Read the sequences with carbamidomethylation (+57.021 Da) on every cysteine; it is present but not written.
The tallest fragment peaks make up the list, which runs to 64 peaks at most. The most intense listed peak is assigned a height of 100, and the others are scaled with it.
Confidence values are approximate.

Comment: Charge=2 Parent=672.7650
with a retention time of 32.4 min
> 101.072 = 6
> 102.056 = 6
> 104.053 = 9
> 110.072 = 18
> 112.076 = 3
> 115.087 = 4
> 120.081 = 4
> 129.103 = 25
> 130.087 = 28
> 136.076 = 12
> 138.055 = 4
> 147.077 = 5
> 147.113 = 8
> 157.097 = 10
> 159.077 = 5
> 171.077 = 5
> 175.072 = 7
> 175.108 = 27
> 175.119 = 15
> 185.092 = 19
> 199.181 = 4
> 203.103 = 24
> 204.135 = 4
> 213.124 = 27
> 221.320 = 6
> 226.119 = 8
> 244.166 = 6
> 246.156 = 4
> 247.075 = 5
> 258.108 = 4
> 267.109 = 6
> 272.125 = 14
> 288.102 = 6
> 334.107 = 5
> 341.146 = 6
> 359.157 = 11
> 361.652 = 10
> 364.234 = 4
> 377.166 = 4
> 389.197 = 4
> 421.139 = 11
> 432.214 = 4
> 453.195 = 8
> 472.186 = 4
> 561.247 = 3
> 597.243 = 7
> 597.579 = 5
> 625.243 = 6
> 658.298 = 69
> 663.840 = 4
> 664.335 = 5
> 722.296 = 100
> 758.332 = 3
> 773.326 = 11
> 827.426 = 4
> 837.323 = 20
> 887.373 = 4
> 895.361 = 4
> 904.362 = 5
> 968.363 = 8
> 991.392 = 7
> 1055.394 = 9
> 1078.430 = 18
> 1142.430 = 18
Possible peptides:
1) TTSSMDPGDM[Oxidation]MR	low
2) TTSSMDPGDMM[Oxidation]R	low
Protein's organism: Homo sapiens
Neutral mass: 1343.515 Da
Peak identities, assuming the first:
> 101.072 = 6 unassigned
> 102.056 = 6 unassigned
> 104.053 = 9 immonium M
> 110.072 = 18 unassigned
> 112.076 = 3 unassigned
> 115.087 = 4 unassigned
> 120.081 = 4 unassigned
> 129.103 = 25 unassigned
> 130.087 = 28 unassigned
> 136.076 = 12 unassigned
> 138.055 = 4 unassigned
> 147.077 = 5 internal-SS-28
> 147.113 = 8 unassigned
> 157.097 = 10 unassigned
> 159.077 = 5 unassigned
> 171.077 = 5 unassigned
> 175.072 = 7 internal-SS
> 175.108 = 27 a2
> 175.119 = 15 y1
> 185.092 = 19 b2-18
> 199.181 = 4 unassigned
> 203.103 = 24 b2
> 204.135 = 4 unassigned
> 213.124 = 27 unassigned
> 221.320 = 6 unassigned
> 226.119 = 8 unassigned
> 244.166 = 6 unassigned
> 246.156 = 4 unassigned
> 247.075 = 5 internal-MD
> 258.108 = 4 unassigned
> 267.109 = 6 unassigned
> 272.125 = 14 b3-18
> 288.102 = 6 unassigned
> 334.107 = 5 internal-SMD
> 341.146 = 6 unassigned
> 359.157 = 11 b4-18
> 361.652 = 10 y6^2+
> 364.234 = 4 unassigned
> 377.166 = 4 b4
> 389.197 = 4 y3-64
> 421.139 = 11 internal-SSMD
> 432.214 = 4 unassigned
> 453.195 = 8 y3
> 472.186 = 4 unassigned
> 561.247 = 3 y5-64
> 597.243 = 7 unassigned
> 597.579 = 5 unassigned
> 625.243 = 6 y5
> 658.298 = 69 y6-64
> 663.840 = 4 unassigned
> 664.335 = 5 unassigned
> 722.296 = 100 y6
> 758.332 = 3 unassigned
> 773.326 = 11 y7-64
> 827.426 = 4 unassigned
> 837.323 = 20 y7
> 887.373 = 4 unassigned
> 895.361 = 4 unassigned
> 904.362 = 5 y8-64
> 968.363 = 8 y8
> 991.392 = 7 y9-64
> 1055.394 = 9 y9
> 1078.430 = 18 y10-64
> 1142.430 = 18 y10

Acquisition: The sample was sourced from Homo sapiens. Sample conditions: material: bladder tissue; method: LC-MS/MS, Q Exactive HF. Digestion: trypsin. These are HCD spectra.